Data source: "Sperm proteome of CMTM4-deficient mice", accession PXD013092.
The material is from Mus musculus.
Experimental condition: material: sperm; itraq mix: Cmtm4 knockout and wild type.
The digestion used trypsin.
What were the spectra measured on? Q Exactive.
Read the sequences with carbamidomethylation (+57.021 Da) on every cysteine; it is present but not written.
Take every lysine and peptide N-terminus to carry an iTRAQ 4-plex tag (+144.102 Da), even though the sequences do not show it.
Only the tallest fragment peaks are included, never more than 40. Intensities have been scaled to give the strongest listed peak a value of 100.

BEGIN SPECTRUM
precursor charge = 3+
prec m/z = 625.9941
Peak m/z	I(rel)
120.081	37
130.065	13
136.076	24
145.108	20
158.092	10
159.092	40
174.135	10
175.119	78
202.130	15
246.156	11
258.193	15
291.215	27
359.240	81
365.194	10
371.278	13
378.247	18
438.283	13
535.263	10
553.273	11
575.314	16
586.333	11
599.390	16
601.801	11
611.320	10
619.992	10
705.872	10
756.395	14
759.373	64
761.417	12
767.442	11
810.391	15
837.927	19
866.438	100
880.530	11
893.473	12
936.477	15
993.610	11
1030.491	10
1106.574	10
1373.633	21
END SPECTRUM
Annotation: none
Assignment: no confident match